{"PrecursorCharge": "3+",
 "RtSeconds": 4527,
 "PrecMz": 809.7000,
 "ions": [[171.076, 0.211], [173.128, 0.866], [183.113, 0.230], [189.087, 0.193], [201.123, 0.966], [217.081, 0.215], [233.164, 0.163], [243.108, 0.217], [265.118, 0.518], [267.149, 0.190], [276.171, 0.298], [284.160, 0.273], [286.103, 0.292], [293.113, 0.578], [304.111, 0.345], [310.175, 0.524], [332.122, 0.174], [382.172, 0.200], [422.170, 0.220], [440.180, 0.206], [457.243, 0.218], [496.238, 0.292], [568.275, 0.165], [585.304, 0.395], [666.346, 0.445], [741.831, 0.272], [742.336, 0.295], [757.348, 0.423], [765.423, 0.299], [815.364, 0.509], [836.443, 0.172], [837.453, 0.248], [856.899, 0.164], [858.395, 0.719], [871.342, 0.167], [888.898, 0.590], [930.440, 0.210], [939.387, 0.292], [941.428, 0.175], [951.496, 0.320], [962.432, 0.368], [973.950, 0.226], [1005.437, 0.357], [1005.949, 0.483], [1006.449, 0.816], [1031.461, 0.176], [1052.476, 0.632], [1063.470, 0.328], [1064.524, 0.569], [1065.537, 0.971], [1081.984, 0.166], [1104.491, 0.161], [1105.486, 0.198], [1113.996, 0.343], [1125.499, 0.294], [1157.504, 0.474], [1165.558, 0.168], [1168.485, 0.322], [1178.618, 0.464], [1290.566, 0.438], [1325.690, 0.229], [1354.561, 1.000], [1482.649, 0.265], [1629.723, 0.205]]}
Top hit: LSTDSFFFKGEYM(ox)TGDQFYK [99%]
Modified residues: oxidation on M13 | Chemical formula: C113H155N23O35S | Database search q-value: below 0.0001 | Observed mass: 2426.078 Da | Residues the ladder does not order: G10-E11, G15-D16, Y19-K20
Identified fragments: 171.076 = ST-H2O internal, 173.128 = a2, 183.113 = b2-H2O, 189.087 = ST internal, 201.123 = b2, 217.081 = TD internal, 265.118 = EY-CO internal, 276.171 = FK internal, 284.160 = b3-H2O, 286.103 = STD-H2O internal, 293.113 = EY internal, 304.111 = STD internal, 310.175 = y2, 382.172 = SFF internal, 457.243 = y3, 568.275 = y4-NH3, 585.304 = y4, 741.831 = y12(2+), 742.336 = y12(2+) iso1, 757.348 = y6, 815.364 = y13(2+), 856.899 = y14-CH4SO(2+), 858.395 = y7, 888.898 = y14(2+), 930.440 = y15-CH4SO(2+), 941.428 = y8-CH4SO, 962.432 = y15(2+), 973.950 = y16-CH4SO(2+), 1005.437 = y8, 1005.949 = y16(2+), 1006.449 = y16(2+) iso1, 1031.461 = y17-CH4SO(2+), 1063.470 = y17(2+), 1081.984 = y18-CH4SO(2+), 1104.491 = y9-CH4SO, 1105.486 = y18-NH3(2+), 1113.996 = y18(2+), 1125.499 = y19-CH4SO(2+), 1157.504 = y19(2+), 1168.485 = y9, 1290.566 = y11-CH4SO, 1354.561 = y11, 1482.649 = y12, 1629.723 = y13

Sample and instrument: The origin of the sample is Nasonia vitripennis. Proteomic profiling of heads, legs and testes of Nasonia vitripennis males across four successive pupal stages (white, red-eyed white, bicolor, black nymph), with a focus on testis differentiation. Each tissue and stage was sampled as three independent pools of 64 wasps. The sample was digested using trypsin. The instrument used was Q Exactive HF.